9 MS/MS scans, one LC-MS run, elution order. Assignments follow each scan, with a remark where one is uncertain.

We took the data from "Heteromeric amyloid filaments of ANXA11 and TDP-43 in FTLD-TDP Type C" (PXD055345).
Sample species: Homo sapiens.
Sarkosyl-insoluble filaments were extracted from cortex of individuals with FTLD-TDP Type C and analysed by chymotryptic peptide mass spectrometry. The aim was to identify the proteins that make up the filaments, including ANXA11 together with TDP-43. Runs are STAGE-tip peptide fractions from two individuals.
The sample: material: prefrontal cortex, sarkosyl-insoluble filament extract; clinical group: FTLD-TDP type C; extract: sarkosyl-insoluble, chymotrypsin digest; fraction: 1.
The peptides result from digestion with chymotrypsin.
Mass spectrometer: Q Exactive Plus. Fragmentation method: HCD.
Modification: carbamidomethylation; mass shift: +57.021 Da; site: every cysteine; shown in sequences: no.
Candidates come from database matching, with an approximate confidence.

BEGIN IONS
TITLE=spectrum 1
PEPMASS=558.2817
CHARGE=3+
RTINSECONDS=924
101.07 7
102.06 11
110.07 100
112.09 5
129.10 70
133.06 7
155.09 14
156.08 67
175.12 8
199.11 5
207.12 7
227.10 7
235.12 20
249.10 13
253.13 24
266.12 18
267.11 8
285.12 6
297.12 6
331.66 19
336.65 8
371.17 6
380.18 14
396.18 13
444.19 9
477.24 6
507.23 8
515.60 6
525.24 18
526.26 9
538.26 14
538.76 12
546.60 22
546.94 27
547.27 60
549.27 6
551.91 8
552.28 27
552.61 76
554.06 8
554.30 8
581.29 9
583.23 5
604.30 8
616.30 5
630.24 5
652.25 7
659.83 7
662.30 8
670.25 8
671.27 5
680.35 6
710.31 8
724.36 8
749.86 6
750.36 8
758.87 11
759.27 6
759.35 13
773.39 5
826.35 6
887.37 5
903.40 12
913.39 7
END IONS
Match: QGQARLVEECNGRR, 0.35
Assignments: prec-NH3(3+) at 552.61; prec-H2O(3+) at 552.28; y5(2+) at 331.66; y6(2+) at 396.18; imm E at 102.06; b13(2+) iso1 at 750.36; y1 at 175.12; a1 at 101.07; b3-NH3 at 297.12; b13(2+) at 749.86; y13(3+) at 515.60; y11(2+) at 680.35; imm R-NH3 at 112.09

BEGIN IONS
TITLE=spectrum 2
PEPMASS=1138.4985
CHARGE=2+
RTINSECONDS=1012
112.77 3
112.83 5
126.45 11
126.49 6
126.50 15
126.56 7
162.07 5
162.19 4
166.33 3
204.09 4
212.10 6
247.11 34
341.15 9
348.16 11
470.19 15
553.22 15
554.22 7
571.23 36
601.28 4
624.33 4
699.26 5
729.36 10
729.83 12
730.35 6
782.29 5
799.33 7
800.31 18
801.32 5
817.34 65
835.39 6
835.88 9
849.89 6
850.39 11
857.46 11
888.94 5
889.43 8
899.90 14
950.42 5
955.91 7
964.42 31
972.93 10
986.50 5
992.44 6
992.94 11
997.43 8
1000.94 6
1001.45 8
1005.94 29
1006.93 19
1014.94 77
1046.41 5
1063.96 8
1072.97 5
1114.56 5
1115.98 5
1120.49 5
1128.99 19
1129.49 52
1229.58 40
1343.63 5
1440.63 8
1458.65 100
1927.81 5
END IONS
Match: SQDNRKKEQDGGDPNEETPM selected as M+1, 0.99
Modifications: none
Calculated mass: 2273.9819 Da
Matched intensity: 74%
Backbone bonds with an ion: 13 of 19
Assignments: b13 at 1458.65; b18(2+) at 1014.94; y7 at 817.34; prec-NH3(2+) at 1129.49; b10 at 1229.58; int. PNEET at 571.23; y2 at 247.11; b17(2+) at 964.42; b18-H2O(2+) at 1005.94; prec-H2O(2+) at 1128.99; y7-NH3 at 800.31; int. PNEE at 470.19; b16(2+) at 899.90; b13(2+) at 729.83; y3 at 348.16; b7 at 857.46; b6 at 729.36; y17(2+) at 972.93; int. PNE at 341.15; b13-H2O at 1440.63; b17-NH3(2+) at 955.91; y7-H2O at 799.33; int. PN at 212.10; b15(2+) at 835.39; y10 at 1046.41; b8 at 986.50; b17 at 1927.81; b12 at 1343.63; b9 at 1114.56; b5 at 601.28

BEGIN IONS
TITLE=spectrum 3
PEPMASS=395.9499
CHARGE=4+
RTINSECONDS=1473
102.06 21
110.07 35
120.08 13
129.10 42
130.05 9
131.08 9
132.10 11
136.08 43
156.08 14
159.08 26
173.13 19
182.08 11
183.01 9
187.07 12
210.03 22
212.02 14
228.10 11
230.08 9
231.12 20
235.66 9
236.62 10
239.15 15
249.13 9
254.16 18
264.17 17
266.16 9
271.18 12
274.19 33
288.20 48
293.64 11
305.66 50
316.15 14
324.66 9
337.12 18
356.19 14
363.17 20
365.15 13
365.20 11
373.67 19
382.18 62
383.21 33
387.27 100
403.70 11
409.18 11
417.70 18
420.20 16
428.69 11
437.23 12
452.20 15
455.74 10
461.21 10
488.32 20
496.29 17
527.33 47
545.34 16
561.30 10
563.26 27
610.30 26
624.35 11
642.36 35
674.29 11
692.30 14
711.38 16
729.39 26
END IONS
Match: KHNGPNDASDGTVRL, 0.99
Modifications: none
Calculated mass: 1579.7703 Da
Precursor mass error: +0.1 ppm
Matched intensity: 50%
Backbone bonds with an ion: 11 of 14
Assignments: y3 at 387.27; b7(2+) at 382.18; y2 at 288.20; y5-H2O at 527.33; y6-H2O at 642.36; imm H at 110.07; int. AS at 159.08; y7-H2O at 729.39; y4 at 488.32; b7-NH3(2+) at 373.67; b8(2+) at 417.70; y5-H2O(2+) at 264.17; y5 at 545.34; b4-NH3 at 420.20; b9-H2O(2+) at 452.20; b6-NH3(2+) at 316.15; y2-NH3 at 271.18; int. DA at 187.07; b4 at 437.23; y1 at 132.10; b8-NH3(2+) at 409.18; y7-H2O(2+) at 365.20; b9(2+) at 461.21; int. AS-CO at 131.08; int. ND at 230.08; b2 at 266.16; b6(2+) at 324.66; b2-NH3 at 249.13; y4-H2O(2+) at 235.66

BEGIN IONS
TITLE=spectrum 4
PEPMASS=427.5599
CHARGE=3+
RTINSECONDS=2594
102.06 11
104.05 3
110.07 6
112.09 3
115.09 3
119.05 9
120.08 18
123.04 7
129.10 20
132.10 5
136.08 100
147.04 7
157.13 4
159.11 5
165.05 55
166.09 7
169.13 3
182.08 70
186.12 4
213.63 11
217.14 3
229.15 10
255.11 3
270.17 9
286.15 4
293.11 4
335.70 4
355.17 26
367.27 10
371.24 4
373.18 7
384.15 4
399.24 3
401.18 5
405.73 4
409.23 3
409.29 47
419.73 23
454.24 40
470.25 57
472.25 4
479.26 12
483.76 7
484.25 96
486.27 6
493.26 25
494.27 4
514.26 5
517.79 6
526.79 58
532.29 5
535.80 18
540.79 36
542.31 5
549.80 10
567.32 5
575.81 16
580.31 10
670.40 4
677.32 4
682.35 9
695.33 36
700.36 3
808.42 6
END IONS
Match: ESRVIDRELY selected as M+1, 0.99
Modifications: none
Calculated mass: 1278.6568 Da
Matched intensity: 51%
Backbone bonds with an ion: 7 of 9
Assignments: imm Y at 136.08; b8-H2O(2+) at 484.25; y1 at 182.08; y5 at 695.33; b9-H2O(2+) at 540.79; b3-H2O at 355.17; b8(2+) at 493.26; b7-H2O(2+) at 419.73; y9(2+) at 575.81; a1 at 102.06; b9(2+) at 549.80; y4 at 580.31; b6-H2O at 682.35; b3 at 373.18; y6 at 808.42; int. IDRE at 514.26; b5-H2O at 567.32; int. DRE at 401.18; int. RE at 286.15; y5-H2O at 677.32; b4 at 472.25; imm R-NH3 at 112.09; int. REL at 399.24; b6 at 700.36

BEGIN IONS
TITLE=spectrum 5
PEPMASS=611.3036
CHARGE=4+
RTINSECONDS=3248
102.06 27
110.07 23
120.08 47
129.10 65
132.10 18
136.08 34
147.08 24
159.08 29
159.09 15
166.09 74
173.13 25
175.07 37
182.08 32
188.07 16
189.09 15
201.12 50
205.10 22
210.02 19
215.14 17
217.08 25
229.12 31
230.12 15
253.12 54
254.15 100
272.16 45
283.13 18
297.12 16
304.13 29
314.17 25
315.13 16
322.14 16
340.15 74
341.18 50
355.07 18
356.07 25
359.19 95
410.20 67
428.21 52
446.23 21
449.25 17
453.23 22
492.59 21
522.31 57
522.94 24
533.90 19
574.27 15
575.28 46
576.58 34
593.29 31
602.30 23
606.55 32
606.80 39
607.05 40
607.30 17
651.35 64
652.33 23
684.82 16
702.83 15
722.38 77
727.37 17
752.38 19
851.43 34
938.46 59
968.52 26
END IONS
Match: ESRKESSQENKTVSEAESRIF selected as M+1, 0.90
Modifications: none
Calculated mass: 2440.1830 Da
Matched intensity: 28%
Backbone bonds with an ion: 7 of 20
Assignments: y6 at 722.38; y1 at 166.09; y5 at 651.35; y8 at 938.46; y4 at 522.31; imm F at 120.08; prec-H2O(4+) iso2 at 607.05; prec-H2O(4+) iso1 at 606.80; y7 at 851.43; prec-H2O(4+) at 606.55; a1 at 102.06; b2 at 217.08; b13(2+) at 752.38; a2 at 189.09

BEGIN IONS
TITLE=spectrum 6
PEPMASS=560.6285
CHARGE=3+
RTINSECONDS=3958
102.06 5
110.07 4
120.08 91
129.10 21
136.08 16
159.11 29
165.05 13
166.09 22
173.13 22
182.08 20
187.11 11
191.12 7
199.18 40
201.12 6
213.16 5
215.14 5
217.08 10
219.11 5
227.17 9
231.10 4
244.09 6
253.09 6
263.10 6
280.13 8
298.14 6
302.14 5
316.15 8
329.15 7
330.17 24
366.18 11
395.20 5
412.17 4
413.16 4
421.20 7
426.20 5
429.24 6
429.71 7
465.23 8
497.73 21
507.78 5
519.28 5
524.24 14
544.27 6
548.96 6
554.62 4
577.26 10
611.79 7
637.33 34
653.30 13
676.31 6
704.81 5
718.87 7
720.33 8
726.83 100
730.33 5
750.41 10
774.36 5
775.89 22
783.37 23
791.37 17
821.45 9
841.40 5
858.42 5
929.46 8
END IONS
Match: KNARAMADALLERGY selected as M+1, 0.99
Modifications: none
Calculated mass: 1677.8621 Da
Matched intensity: 22%
Backbone bonds with an ion: 8 of 14
Assignments: y5 at 637.33; y14(2+) at 775.89; y1 at 182.08; imm Y at 136.08; y4 at 524.24; y6 at 750.41; y7 at 821.45; b9(2+) at 465.23; b9 at 929.46; b8-NH3(2+) at 421.20; b8(2+) at 429.71; y13(2+) at 718.87; b8 at 858.42; imm E at 102.06; b8-NH3 at 841.40; y3 at 395.20; prec-NH3(3+) at 554.62

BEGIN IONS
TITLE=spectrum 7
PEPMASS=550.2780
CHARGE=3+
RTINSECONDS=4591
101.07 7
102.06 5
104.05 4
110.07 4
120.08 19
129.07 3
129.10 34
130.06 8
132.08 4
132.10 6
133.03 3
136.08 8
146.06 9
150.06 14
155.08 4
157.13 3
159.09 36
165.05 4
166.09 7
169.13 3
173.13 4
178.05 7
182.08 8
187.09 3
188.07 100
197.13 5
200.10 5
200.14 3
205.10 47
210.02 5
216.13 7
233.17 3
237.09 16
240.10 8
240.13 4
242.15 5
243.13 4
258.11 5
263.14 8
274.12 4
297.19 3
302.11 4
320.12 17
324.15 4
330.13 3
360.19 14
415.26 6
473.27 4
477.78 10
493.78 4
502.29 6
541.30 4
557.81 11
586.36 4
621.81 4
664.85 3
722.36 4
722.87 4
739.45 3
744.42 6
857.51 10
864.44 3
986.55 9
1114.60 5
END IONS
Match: SKEKISALEQVDDW selected as M+1, 0.99
Modifications: none
Calculated mass: 1646.8152 Da
Matched intensity: 33%
Backbone bonds with an ion: 9 of 13
Assignments: y1 at 205.10; imm W at 159.09; y2 at 320.12; b10(2+) at 557.81; b8 at 857.51; b9 at 986.55; b2 at 216.13; imm Q at 101.07; b7 at 744.42; imm E at 102.06; b10 at 1114.60; b5 at 586.36; b4 at 473.27; b13(2+) iso1 at 722.87; b9(2+) at 493.78; y2-H2O at 302.11; b13(2+) at 722.36; y1-H2O at 187.09; b12(2+) at 664.85; int. VDD at 330.13

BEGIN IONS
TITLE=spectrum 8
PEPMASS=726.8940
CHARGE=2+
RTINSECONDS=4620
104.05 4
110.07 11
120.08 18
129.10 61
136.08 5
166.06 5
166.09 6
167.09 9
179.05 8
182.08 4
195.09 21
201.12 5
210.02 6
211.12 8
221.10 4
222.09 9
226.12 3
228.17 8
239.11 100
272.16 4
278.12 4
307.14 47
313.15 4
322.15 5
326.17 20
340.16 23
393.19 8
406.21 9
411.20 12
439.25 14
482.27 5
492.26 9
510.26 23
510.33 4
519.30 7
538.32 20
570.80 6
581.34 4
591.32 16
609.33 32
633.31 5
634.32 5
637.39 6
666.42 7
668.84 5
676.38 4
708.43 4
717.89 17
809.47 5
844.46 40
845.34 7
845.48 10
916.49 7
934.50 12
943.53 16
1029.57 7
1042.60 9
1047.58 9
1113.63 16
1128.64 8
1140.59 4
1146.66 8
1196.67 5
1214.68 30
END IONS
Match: THTAVVPLDLVKC, 0.99
Modifications: only the fixed ones
Calculated mass: 1451.7806 Da
Precursor mass error: -4.9 ppm
Matched intensity: 73%
Backbone bonds with an ion: 11 of 12
Assignments: b2 at 239.11; y2 at 307.14; y7 at 844.46; b6 at 609.33; y11 at 1214.68; b3 at 340.16; b5 at 510.26; int. PLDLV at 538.32; int. PLD at 326.17; prec-H2O(2+) at 717.89; b6-H2O at 591.32; y10 at 1113.63; y8 at 943.53; int. PLDL at 439.25; b4 at 411.20; b9 at 934.50; imm H at 110.07; y3 at 406.21; b5-H2O at 492.26; y9 at 1042.60; b10 at 1047.58; y1 at 179.05; b4-H2O at 393.19; int. VK at 228.17; a2 at 211.12; b11 at 1146.66; b11-H2O at 1128.64; y4 at 519.30; int. PLDLVK at 666.42; b9-H2O at 916.49; b10-H2O at 1029.57; b3-H2O at 322.15; y5 at 634.32; a5 at 482.27; y11-H2O at 1196.67; y12(2+) at 676.38; a6 at 581.34; b2-H2O at 221.10; int. TAV at 272.16

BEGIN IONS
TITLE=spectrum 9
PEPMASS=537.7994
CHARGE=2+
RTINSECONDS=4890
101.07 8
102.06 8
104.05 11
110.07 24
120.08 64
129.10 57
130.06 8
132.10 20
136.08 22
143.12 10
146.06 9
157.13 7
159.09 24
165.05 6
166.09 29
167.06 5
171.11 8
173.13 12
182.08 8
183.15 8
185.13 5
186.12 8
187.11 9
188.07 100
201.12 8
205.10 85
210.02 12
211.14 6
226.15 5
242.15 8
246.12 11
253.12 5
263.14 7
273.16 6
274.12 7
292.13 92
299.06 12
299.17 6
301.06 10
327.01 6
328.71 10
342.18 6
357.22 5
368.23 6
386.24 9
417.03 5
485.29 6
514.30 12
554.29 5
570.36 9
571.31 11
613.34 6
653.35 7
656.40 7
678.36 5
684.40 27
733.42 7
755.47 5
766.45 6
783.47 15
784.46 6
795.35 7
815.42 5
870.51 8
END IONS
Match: SGKLQGIVSW, 0.99
Modifications: none
Calculated mass: 1073.5869 Da
Precursor mass error: -2.5 ppm
Matched intensity: 35%
Backbone bonds with an ion: 7 of 9
Assignments: y2 at 292.13; y1 at 205.10; b7 at 684.40; imm W at 159.09; b8 at 783.47; b5 at 514.30; b6 at 571.31; b4 at 386.24; imm Q at 101.07; b9 at 870.51; y2-H2O at 274.12; a7 at 656.40; int. LQG at 299.17; b8-NH3 at 766.45; b4-H2O at 368.23; b3 at 273.16; b6-NH3 at 554.29